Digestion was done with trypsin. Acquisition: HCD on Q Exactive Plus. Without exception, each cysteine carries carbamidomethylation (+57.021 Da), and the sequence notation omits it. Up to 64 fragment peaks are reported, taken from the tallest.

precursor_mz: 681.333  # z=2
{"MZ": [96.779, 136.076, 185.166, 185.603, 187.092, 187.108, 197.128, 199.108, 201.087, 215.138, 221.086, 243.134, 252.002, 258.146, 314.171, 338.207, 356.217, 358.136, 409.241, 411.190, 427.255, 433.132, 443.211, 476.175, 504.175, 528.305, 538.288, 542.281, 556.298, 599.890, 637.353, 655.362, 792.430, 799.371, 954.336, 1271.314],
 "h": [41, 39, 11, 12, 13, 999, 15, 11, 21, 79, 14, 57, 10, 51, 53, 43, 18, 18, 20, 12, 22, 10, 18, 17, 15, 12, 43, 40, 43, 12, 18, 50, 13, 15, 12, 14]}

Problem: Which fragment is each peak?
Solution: 187.108 = y2, 258.146 = y3, 243.134 = b2, 356.217 = b3, 427.255 = b4, 556.298 = b5, 655.362 = b6, 338.207 = b3-H2O, 409.241 = b4-H2O, 538.288 = b5-H2O, 637.353 = b6-H2O, 215.138 = a2, 528.305 = a5, 201.087 = int(AE), 314.171 = int(LAE), 358.136 = int(NGDA), 136.076 = Y immonium

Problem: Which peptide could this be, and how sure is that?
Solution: EILAEVYNGDAPA (prob. 0.99)